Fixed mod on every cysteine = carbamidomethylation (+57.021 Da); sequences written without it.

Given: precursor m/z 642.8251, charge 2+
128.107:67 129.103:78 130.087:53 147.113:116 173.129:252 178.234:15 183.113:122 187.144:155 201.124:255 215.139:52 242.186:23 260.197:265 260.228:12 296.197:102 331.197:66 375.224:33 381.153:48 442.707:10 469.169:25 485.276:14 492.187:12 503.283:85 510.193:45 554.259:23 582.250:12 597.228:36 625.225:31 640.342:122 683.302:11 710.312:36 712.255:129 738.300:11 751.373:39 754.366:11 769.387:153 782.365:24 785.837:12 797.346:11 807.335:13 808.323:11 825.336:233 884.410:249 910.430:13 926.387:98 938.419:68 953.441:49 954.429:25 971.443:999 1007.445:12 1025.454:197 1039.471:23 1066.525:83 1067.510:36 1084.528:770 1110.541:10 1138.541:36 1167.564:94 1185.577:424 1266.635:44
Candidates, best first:
- VTLSDEHQDLK (prob. 99%)
Molecular formula: C54H89N15O21 | Monoisotopic mass: 1283.6357 Da | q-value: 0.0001 | Organism: Trichoplusia ni | Residues the ladder does not order: none
Assigned peaks: y8 971.443, y9 1084.528, y10 1185.577, y2 260.197, b2 201.124, a2 173.129, y7 884.410, b9 1025.454, int TL-CO 187.144, y6 769.387, b2-H2O 183.113, y5 640.342, y1 147.113, b3-H2O 296.197, y10-H2O 1167.564, y4 503.283, y9-H2O 1066.525, y1-H2O 129.103, y1-NH3 130.087, int TL 215.139, y8-H2O 953.441, int HQD 381.153, int DEHQ 510.193, y6-H2O 751.373, y9-NH3 1067.510, b10 1138.541, y3 375.224, int SDEH 469.169, b7 782.365, y2-H2O 242.186, y4-H2O 485.276, b8 910.430, b9-H2O 1007.445, a10 1110.541, y7++ 442.707

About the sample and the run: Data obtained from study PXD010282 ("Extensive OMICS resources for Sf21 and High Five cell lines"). Species listed for the study: Spodoptera frugiperda and Trichoplusia ni. The sample: strain: High Five; material: cells; extract: tryptic peptides, high pH reversed-phase prefractionated; method: MaxQuant Andromeda peak list, HCD FTMS. The sample was digested using trypsin. Processing: isotope clusters collapsed and converted to charge 1; other peaks left as measured.